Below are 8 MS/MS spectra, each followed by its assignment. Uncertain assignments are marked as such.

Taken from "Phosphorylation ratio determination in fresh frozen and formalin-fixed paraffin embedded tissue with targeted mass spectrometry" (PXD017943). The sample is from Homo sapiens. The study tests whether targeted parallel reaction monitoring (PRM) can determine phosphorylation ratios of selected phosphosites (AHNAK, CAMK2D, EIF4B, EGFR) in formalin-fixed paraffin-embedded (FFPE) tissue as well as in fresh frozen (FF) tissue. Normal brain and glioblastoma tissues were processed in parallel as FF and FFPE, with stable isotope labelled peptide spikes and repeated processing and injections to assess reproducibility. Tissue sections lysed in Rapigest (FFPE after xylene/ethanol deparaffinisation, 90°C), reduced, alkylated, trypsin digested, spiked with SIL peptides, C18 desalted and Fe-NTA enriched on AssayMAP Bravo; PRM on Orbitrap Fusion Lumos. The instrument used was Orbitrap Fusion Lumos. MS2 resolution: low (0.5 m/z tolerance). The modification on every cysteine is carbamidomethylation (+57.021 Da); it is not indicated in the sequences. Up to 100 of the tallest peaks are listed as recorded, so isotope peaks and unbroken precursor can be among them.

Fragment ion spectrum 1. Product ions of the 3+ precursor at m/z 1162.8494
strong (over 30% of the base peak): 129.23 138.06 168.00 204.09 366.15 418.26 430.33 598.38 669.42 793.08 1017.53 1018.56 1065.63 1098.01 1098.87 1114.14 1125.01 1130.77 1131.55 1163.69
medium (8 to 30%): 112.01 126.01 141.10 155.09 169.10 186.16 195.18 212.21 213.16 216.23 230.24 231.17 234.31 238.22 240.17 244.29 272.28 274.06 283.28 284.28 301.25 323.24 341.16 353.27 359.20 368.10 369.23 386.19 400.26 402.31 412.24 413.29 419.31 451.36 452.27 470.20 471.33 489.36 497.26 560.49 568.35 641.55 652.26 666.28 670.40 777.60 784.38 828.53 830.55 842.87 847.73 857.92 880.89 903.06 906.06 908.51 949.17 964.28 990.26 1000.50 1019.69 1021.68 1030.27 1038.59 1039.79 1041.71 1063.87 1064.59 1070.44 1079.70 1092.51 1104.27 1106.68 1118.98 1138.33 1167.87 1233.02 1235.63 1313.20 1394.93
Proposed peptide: KTEAPAAPAAQETKS[Phospho]DGAPAS[Phospho]DSKPGSSEAAPSSK, probability 0.45; or KTEAPAAPAAQET[Phospho]KSDGAPAS[Phospho]DSKPGSSEAAPSSK, probability 0.30; or KTEAPAAPAAQET[Phospho]KSDGAPASDS[Phospho]KPGSSEAAPSSK, probability 0.05; or KTEAPAAPAAQETKS[Phospho]DGAPASDS[Phospho]KPGSSEAAPSSK, probability 0.05
Protein match: Brain acid soluble protein 1 (BASP1, P80723)
Taxon: Homo sapiens
Assignments, assuming the first: 129.23 -> y1-H2O, 212.21 -> b2-H2O, 230.24 -> b2, 234.31 -> y2, 359.20 -> b3, 400.26 -> y4-H2O, 402.31 -> a4, 412.24 -> b4-H2O, 418.26 -> y4, 430.33 -> b4, 471.33 -> y5-H2O, 489.36 -> y5, 560.49 -> y6, 598.38 -> b6, 669.42 -> b7, 670.40 -> b7 M+1, 793.08 -> y17-H3PO4 2+, 828.53 -> y18-H3PO4 2+, 906.06 -> y19 2+, 908.51 -> b10, 1000.50 -> y11-NH3 or b30 3+, 1017.53 -> y11, 1018.56 -> y11 M+1, 1021.68 -> b21-H3PO4 2+, 1070.44 -> b21 2+, 1394.93 -> b14

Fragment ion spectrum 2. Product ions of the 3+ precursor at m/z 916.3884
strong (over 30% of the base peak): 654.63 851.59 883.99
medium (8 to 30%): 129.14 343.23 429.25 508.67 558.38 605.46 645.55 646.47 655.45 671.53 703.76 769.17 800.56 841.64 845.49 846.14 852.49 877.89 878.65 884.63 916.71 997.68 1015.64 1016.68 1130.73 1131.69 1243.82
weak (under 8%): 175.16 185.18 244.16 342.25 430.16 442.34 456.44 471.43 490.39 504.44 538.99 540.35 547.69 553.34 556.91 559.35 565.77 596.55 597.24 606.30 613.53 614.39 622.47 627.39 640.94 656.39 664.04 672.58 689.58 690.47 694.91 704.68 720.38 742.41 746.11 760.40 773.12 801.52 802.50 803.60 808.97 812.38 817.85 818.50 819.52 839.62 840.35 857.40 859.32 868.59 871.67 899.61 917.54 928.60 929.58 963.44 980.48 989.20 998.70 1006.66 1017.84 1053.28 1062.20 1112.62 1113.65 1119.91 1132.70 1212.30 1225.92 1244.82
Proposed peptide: KANDES[Phospho]NEHSDVIDSQELSKVS[Phospho]R, probability 0.85; or KANDESNEHS[Phospho]DVIDSQELSKVS[Phospho]R, probability 0.05
Calculated mass: 2746.1484 Da
Protein match: Osteopontin (SPP1, P10451)
Taxon: Homo sapiens
Residues the ladder does not order: K1-D4, E5-V12, S15-V21
Assignments, assuming the first: 175.16 -> y1, 244.16 -> y2-H3PO4, 342.25 -> y2, 343.23 -> y3-H3PO4, 429.25 -> b4, 430.16 -> b4 M+1, 471.43 -> y4-H3PO4, 504.44 -> b9-H3PO4 2+, 558.38 -> b5 or y5-H3PO4, 605.46 -> b11-H3PO4 2+, 622.47 -> y11-H3PO4 2+, 627.39 -> b6-H3PO4, 645.55 -> b11-H2O 2+, 654.63 -> b11 2+ or b12-H3PO4 2+, 671.53 -> y11 2+ or y6-H3PO4, 703.76 -> b12 2+, 760.40 -> b13 2+, 769.17 -> b14-H3PO4 2+ or y6, 800.56 -> y7-H3PO4, 801.52 -> y7-H3PO4 M+1, 841.64 -> y15-H3PO4 2+, 883.99 -> precursor-H3PO4 3+, 928.60 -> y8-H3PO4, 929.58 -> y8-H3PO4 M+1, 997.68 -> b18-H3PO4 2+, 1015.64 -> y9-H3PO4, 1016.68 -> y9-H3PO4 M+1, 1113.65 -> y9, 1130.73 -> y10-H3PO4, 1131.69 -> y10-H3PO4 M+1, 1243.82 -> y11-H3PO4, 1244.82 -> y11-H3PO4 M+1

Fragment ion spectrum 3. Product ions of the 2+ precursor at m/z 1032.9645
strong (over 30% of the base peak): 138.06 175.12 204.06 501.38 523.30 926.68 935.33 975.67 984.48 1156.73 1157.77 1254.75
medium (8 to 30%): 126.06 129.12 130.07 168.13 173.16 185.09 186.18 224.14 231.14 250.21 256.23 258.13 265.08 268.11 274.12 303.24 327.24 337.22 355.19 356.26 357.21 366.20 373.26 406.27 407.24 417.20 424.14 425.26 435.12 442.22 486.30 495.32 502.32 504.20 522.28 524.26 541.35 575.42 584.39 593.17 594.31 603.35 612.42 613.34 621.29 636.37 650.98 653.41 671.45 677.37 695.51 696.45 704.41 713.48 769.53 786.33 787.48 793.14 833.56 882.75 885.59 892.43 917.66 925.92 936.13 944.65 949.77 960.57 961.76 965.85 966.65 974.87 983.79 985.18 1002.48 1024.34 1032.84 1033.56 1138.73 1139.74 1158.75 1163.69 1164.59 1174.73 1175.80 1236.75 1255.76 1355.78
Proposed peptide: SPTSSVAT[Phospho]PSSTIST[Phospho]PTKR, probability 0.85
Calculated mass: 2063.9177 Da
Protein match: Connector enhancer of kinase suppressor of ras 2 (CNKSR2, Q8WXI2)
Taxon: Homo sapiens
Residues the ladder does not order: S1-P2, T3-S4, S5-T8, P9-S11, S14-T15, P16-T17
Assignments: 175.12 -> y1, 185.09 -> b2, 258.13 -> a3, 268.11 -> b3-H2O, 303.24 -> y2, 355.19 -> b4-H2O, 373.26 -> b4, 442.22 -> b5-H2O, 501.38 -> y4, 502.32 -> y4 M+1, 541.35 -> b6-H2O, 584.39 -> y5-H3PO4, 612.42 -> b7-H2O, 613.34 -> b7-H2O M+1, 671.45 -> y6-H3PO4, 713.48 -> b8-H3PO4, 769.53 -> y6, 882.75 -> y7, 885.59 -> y8-H3PO4, 983.79 -> y8, 1024.34 -> precursor-H2O 2+, 1156.73 -> y11-H3PO4, 1236.75 -> y11-H2O, 1254.75 -> y11, 1255.76 -> y11 M+1

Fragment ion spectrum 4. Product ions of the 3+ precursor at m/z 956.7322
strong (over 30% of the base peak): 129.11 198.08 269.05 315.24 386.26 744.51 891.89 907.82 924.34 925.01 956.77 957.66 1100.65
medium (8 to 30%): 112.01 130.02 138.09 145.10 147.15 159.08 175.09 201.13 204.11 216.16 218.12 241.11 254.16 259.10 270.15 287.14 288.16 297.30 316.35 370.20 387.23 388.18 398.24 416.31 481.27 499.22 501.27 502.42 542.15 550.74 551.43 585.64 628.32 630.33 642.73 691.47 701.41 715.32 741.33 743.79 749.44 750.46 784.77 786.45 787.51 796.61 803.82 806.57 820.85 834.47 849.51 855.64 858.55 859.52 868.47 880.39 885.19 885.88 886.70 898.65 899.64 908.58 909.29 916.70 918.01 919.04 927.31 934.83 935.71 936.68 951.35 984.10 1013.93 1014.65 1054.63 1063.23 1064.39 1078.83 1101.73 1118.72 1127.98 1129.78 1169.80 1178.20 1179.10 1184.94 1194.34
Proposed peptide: AGSAETESATKAS[Phospho]TDNS[Phospho]PSSKAEDAPAK, probability 0.55; or AGSAETESAT[Phospho]KASTDNS[Phospho]PSSKAEDAPAK, probability 0.15; or AGSAETES[Phospho]ATKASTDNS[Phospho]PSSKAEDAPAK, probability 0.10; or AGSAETESATKAST[Phospho]DNS[Phospho]PSSKAEDAPAK, probability 0.10
Protein match: Neuromodulin (GAP43, P17677)
Taxon: Homo sapiens
Assignments, assuming the first: 129.11 -> b2, 147.15 -> y1, 198.08 -> b3-H2O, 201.13 -> y2-NH3, 216.16 -> b3, 218.12 -> y2, 287.14 -> b4, 315.24 -> y3, 386.26 -> y4, 387.23 -> y4 M+1, 388.18 -> a5, 398.24 -> b5-H2O, 416.31 -> b5, 499.22 -> b6-H2O, 501.27 -> y5, 628.32 -> b7-H2O, 630.33 -> y6, 691.47 -> y13 2+, 701.41 -> y7, 715.32 -> b8-H2O, 744.51 -> b15 2+, 924.34 -> precursor-H3PO4 3+, 1100.65 -> y11, 1101.73 -> y11 M+1

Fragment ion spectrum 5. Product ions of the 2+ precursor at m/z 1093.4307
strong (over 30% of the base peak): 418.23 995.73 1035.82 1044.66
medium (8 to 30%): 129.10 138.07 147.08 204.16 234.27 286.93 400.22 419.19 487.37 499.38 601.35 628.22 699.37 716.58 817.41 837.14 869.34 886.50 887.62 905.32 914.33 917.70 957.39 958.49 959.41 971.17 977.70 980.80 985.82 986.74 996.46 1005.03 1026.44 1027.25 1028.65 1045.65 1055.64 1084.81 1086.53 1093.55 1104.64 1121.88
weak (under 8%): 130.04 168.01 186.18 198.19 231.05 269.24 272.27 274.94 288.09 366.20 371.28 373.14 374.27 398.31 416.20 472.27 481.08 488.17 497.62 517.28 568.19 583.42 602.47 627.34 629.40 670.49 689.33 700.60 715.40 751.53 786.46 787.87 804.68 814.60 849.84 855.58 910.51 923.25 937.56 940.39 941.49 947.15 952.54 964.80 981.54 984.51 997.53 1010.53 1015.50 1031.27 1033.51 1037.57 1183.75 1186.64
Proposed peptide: AGSAETESATKAS[Phospho]TDNS[Phospho]PSSK, probability 0.80; or AGSAETESATKAST[Phospho]DNS[Phospho]PSSK, probability 0.15
Protein match: Neuromodulin (GAP43, P17677)
Taxon: Homo sapiens
Assignments, assuming the first: 129.10 -> b2, 147.08 -> y1, 198.19 -> b3-H2O, 234.27 -> y2, 269.24 -> b4-H2O, 286.93 -> b4, 398.31 -> b5-H2O, 400.22 -> y4-H2O, 416.20 -> b5, 418.23 -> y4, 419.19 -> y4 M+1, 487.37 -> y5-H3PO4, 488.17 -> y5-H3PO4 M+1, 499.38 -> b6-H2O, 517.28 -> b6, 601.35 -> y6-H3PO4, 602.47 -> y6-H3PO4 M+1, 628.22 -> b7-H2O, 629.40 -> b7-H2O M+1, 699.37 -> y6, 715.40 -> b8-H2O, 817.41 -> y8-H3PO4, 837.14 -> y16-H3PO4 2+, 905.32 -> b10, 984.51 -> y9-H3PO4, 985.82 -> y18 2+, 1015.50 -> b11-H2O, 1033.51 -> b11, 1044.66 -> precursor-H3PO4 2+, 1086.53 -> b12-H2O, 1104.64 -> b12

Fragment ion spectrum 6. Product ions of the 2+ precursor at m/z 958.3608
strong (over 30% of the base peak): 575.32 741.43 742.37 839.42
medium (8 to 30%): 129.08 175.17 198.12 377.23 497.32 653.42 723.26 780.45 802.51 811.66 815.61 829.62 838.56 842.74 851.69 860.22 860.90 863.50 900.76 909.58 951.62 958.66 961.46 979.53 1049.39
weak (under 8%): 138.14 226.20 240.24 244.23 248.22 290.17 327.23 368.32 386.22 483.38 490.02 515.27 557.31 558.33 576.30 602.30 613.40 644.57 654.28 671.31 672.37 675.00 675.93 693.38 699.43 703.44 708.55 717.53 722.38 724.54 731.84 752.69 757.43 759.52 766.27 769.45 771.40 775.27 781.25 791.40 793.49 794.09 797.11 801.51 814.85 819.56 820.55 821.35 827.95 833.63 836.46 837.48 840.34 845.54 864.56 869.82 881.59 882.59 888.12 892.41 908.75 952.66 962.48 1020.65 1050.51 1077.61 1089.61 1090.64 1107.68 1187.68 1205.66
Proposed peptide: T[Phospho]SSKESS[Phospho]PIPS[Phospho]PTSDR, probability 0.35; or TSS[Phospho]KESS[Phospho]PIPS[Phospho]PTSDR, probability 0.30; or TS[Phospho]SKESS[Phospho]PIPS[Phospho]PTSDR, probability 0.20
Protein match: Spectrin beta chain, non-erythrocytic 1 (SPTBN1, Q01082)
Taxon: Homo sapiens
Assignments, assuming the first: 175.17 -> y1, 290.17 -> y2, 377.23 -> y3, 386.22 -> b4-H3PO4, 515.27 -> b5-H3PO4, 557.31 -> y5-H2O, 558.33 -> y5-NH3, 575.32 -> y5, 576.30 -> y5 M+1, 602.30 -> b6-H3PO4, 613.40 -> b5, 741.43 -> y7-H3PO4, 769.45 -> b7-H3PO4, 815.61 -> y14-H2O 2+, 821.35 -> y7-H2O, 839.42 -> y7, 840.34 -> y7 M+1, 909.58 -> precursor-H3PO4 2+, 951.62 -> y9-H3PO4, 952.66 -> y9-H3PO4 M+1, 979.53 -> b9-H3PO4, 1049.39 -> y9 or a9, 1205.66 -> y11-H3PO4

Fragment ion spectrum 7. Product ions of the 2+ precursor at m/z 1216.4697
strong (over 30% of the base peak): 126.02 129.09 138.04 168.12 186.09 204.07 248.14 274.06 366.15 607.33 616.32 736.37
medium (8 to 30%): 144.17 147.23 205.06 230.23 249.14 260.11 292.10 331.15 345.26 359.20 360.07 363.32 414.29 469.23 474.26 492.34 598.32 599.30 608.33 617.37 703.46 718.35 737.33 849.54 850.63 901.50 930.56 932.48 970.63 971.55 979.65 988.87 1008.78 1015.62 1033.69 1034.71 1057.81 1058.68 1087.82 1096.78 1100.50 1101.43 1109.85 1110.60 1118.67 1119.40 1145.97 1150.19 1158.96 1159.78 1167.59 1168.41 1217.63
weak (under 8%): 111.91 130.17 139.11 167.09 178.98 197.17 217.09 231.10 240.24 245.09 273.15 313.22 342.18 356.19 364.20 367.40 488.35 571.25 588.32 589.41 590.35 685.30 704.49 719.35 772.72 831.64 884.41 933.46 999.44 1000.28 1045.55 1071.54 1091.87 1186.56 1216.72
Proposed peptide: SDGVKESS[Phospho]ES[Phospho]TNTTIEDEDTK, probability 0.25; or SDGVKESS[Phospho]EST[Phospho]NTTIEDEDTK, probability 0.15; or SDGVKESS[Phospho]ESTNT[Phospho]TIEDEDTK, probability 0.15; or SDGVKESS[Phospho]ESTNTT[Phospho]IEDEDTK, probability 0.10
Assignments, assuming the first: 129.09 -> y1-H2O, 147.23 -> y1, 230.23 -> y2-H2O, 248.14 -> y2, 260.11 -> b3, 331.15 -> a4, 342.18 -> b4-NH3, 345.26 -> y3-H2O, 359.20 -> b4, 363.32 -> y3, 364.20 -> y3 M+1, 469.23 -> b5-H2O, 474.26 -> y4-H2O, 492.34 -> y4, 588.32 -> a6, 598.32 -> b6-H2O, 607.33 -> y5, 608.33 -> y5 M+1, 616.32 -> b6, 617.37 -> b6 M+1, 685.30 -> b7-H2O, 703.46 -> b7, 704.49 -> b7 M+1, 718.35 -> y6-H2O, 736.37 -> y6, 737.33 -> y6 M+1, 849.54 -> y7, 850.63 -> y7 M+1, 901.50 -> b9-H3PO4, 932.48 -> y8-H2O, 999.44 -> b9, 1167.59 -> precursor-H3PO4 2+

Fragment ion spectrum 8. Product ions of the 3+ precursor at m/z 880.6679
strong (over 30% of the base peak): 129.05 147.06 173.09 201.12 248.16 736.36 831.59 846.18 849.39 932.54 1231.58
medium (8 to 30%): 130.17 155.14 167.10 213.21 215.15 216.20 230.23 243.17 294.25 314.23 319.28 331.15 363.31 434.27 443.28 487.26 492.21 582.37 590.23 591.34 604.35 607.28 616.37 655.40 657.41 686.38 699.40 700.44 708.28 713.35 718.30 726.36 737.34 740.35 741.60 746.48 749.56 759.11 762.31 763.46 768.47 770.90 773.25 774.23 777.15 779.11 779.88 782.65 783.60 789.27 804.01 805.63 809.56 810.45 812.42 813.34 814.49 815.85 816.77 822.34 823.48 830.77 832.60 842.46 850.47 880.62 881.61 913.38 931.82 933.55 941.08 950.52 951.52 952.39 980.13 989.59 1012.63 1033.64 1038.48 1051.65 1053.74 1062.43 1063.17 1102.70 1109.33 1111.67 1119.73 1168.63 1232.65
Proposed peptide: KSDGVKESS[Phospho]ES[Phospho]T[Phospho]NTTIEDEDTK, probability 0.30; or KSDGVKES[Phospho]SES[Phospho]T[Phospho]NTTIEDEDTK, probability 0.20; or KSDGVKES[Phospho]S[Phospho]ES[Phospho]TNTTIEDEDTK, probability 0.20; or KSDGVKES[Phospho]S[Phospho]EST[Phospho]NTTIEDEDTK, probability 0.10
Protein match: Calcium/calmodulin-dependent protein kinase type II subunit alpha (CAMK2A, Q9UQM7)
Taxon: Homo sapiens
Assignments, assuming the first: 129.05 -> y1-H2O, 147.06 -> y1, 248.16 -> y2, 331.15 -> b3, 363.31 -> y3, 487.26 -> b5, 492.21 -> y4, 590.23 -> y5-NH3, 607.28 -> y5, 718.30 -> y6-H2O, 726.36 -> b7-H2O, 736.36 -> y6, 737.34 -> y6 M+1, 746.48 -> b13-H3PO4 2+, 831.59 -> b8, 832.60 -> b8 M+1, 846.18 -> b14 2+, 849.39 -> y7, 850.47 -> y7 M+1, 950.52 -> y8, 951.52 -> y8 M+1, 1051.65 -> y9